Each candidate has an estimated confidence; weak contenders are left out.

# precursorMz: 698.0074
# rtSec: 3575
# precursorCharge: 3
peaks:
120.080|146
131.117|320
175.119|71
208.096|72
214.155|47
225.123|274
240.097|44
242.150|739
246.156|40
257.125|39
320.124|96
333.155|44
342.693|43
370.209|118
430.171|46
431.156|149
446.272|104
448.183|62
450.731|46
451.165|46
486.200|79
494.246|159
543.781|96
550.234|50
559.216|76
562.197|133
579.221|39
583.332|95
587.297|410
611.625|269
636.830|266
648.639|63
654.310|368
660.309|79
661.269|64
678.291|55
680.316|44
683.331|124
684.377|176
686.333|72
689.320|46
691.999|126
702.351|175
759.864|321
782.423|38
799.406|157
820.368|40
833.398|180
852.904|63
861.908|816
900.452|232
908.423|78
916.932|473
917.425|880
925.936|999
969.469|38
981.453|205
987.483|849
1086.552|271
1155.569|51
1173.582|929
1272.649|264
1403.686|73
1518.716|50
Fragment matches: 120.080 (immonium F) | 175.119 (y1) | 214.155 (a2) | 225.123 (b2-NH3) | 242.150 (b2) | 246.156 (y2) | 257.125 (internal QQ) | 320.124 (internal GFD) | 333.155 (internal QGF) | 342.693 (y6(2+)) | 370.209 (b3) | 446.272 (y4) | 448.183 (internal QGFD) | 450.731 (y8(2+)) | 451.165 (internal GFDM) | 494.246 (y9(2+)) | 543.781 (y10(2+)) | 583.332 (y5) | 587.297 (y11(2+)) | 636.830 (y12(2+)) | 660.309 (y18(3+)) | 684.377 (y6) | 689.320 (b6) | 691.999 (prec-H2O(3+)) | 702.351 (y13(2+)) | 759.864 (y14(2+)) | 799.406 (y7) | 820.368 (b7) | 833.398 (y15(2+)) | 852.904 (y16-H2O(2+)) | 861.908 (y16(2+)) | 900.452 (y8) | 916.932 (y17-H2O(2+)) | 917.425 (y17-NH3(2+)) | 925.936 (y17(2+)) | 969.469 (y9-H2O) | 981.453 (y18-NH3(2+)) | 987.483 (y9) | 1086.552 (y10) | 1155.569 (y11-H2O) | 1173.582 (y11) | 1272.649 (y12) | 1403.686 (y13) | 1518.716 (y14)
Call: LQQGFDMVSVSTDTHSLAR, 0.99
PTMs: none
Matched intensity: 83%
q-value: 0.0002
Measured neutral mass: 2091.000 Da
Order not shown by the fragments: S16-L17

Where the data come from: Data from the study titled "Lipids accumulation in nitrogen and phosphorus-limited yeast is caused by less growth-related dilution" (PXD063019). Species in the dataset: Yarrowia lipolytica and Rhodotorula toruloides. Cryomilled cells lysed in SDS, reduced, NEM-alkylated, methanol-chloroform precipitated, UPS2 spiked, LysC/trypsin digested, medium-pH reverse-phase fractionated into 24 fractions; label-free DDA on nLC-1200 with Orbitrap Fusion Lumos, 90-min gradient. Conditions of this sample: strain: IFO0880; material: cells; method: label-free data-dependent acquisition, Orbitrap Fusion Lumos. The proteins underwent trypsin digestion. Dissociation method: HCD.